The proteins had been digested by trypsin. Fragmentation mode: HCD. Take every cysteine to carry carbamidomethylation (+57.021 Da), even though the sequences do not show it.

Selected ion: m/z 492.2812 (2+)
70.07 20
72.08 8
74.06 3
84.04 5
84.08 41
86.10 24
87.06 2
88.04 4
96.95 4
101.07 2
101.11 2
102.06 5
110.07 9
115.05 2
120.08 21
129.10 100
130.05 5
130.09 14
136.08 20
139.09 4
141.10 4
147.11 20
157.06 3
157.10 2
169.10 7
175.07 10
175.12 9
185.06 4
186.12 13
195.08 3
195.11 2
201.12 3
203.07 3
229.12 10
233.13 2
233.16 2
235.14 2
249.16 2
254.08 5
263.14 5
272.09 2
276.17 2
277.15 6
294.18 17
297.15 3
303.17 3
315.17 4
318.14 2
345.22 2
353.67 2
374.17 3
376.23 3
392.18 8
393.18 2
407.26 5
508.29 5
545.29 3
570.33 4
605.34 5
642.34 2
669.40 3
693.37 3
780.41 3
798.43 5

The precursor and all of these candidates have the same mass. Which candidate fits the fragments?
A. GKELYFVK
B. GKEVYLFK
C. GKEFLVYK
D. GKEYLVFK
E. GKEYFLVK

Answer: B
b and y ions that find a matching peak: 5 for A, 8 for B, 5 for C, 6 for D and 5 for E.

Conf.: high, 99%
Peak assignments:
m/z 72.08: imm. V
m/z 84.04: imm. E-H2O
m/z 84.08: imm. K-NH3
m/z 86.10: imm. L/I
m/z 101.11: imm. K
m/z 102.06: imm. E
m/z 120.08: imm. F
m/z 129.10: y1-H2O
m/z 130.09: y1-NH3
m/z 136.08: imm. Y
m/z 147.11: y1
m/z 169.10: b2-NH3
m/z 186.12: b2
m/z 276.17: y2-H2O
m/z 277.15: y2-NH3
m/z 294.18: y2
m/z 297.15: b3-H2O
m/z 315.17: b3
m/z 374.17: internal EVY-H2O
m/z 376.23: internal VYL
m/z 392.18: internal EVY
m/z 407.26: y3
m/z 570.33: y4
m/z 669.40: y5
m/z 798.43: y6